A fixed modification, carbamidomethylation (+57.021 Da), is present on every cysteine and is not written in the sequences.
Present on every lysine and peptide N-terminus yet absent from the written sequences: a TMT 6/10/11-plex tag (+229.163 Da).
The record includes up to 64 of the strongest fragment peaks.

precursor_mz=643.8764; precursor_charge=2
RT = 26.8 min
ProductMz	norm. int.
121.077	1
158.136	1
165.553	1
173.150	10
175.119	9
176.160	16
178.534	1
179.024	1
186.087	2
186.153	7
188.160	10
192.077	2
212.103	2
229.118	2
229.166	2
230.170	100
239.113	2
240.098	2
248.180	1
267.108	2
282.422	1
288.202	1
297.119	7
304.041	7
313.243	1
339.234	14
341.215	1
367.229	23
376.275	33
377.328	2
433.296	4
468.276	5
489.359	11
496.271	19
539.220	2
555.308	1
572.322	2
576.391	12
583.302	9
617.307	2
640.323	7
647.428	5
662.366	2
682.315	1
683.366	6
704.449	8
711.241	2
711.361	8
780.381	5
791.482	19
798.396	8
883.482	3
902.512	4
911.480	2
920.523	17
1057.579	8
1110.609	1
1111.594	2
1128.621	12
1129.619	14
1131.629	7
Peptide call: HESGASIK
How sure: 0.99
Lower-ranked matches: none
Modifications: only the fixed ones; Molecular formula: C50[13C]8H97N13[15N]2O17; Monoisotopic mass: 1285.7396 Da; Error: -1.0 ppm; Explained intensity: 67%; Bonds covered: 7 of 7; Source protein: Heterogeneous nuclear ribonucleoprotein K (Hnrnpk, P61979); Location: 415-422; Protein's organism: Mus musculus; Observed mass: 1285.738 Da; Residues the ladder does not order: none
Fragment matches: 230.170 -> cleaved tag; 339.234 -> a1; 367.229 -> b1; 376.275 -> y1; 468.276 -> a2; 489.359 -> y2; 496.271 -> b2; 555.308 -> a3; 576.391 -> y3; 583.302 -> b3; 640.323 -> b4; 647.428 -> y4; 683.366 -> a5; 704.449 -> y5; 711.361 -> b5; 780.381 -> b6-18; 791.482 -> y6; 798.396 -> b6; 883.482 -> a7; 902.512 -> y7-18; 911.480 -> b7; 920.523 -> y7

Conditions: Species sampled: Mus musculus. Sample conditions: material: liver. Proteolysis was carried out with trypsin. Note that the instrument was Q Exactive HF.